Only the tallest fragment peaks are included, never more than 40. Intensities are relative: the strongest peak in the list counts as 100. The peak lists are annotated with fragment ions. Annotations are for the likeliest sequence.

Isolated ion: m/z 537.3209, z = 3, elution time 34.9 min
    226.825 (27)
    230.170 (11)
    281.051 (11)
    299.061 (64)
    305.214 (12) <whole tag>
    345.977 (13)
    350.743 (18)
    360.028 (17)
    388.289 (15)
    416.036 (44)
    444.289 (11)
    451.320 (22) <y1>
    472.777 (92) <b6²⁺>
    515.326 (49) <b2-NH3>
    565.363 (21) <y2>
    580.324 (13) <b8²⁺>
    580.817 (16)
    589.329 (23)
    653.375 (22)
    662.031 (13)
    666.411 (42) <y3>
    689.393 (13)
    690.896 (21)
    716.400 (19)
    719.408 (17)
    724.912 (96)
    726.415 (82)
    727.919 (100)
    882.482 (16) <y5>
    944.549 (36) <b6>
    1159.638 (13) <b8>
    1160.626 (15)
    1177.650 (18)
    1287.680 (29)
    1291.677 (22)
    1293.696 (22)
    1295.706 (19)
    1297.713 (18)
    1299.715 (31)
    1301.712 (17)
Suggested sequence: [TMTpro]-RAPVTDTNK[TMTpro]
Estimated confidence: secure, 98%
Elemental formula: C57[13C]14H122N16[15N]4O21; Monoisotopic mass: 1608.9444 Da; Intensity explained: 27%; Backbone bonds with an ion: 4 of 8; From protein: Tetratricopeptide repeat protein (Bd0831, Q6MPL8); Species: Bdellovibrio bacteriovorus; Neutral mass: 1608.941 Da

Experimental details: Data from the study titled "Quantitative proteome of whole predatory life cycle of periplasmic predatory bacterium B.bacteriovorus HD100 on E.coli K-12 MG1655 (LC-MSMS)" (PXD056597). The sample under study is from Bdellovibrio bacteriovorus HD100. The sample: strain: HD100 and K-12 MG1655; material: cell pellet; genotype: wild type; medium: Ca/HEPES buffer. Proteins were subjected to digestion with trypsin. The measurements were made on Orbitrap Fusion Lumos.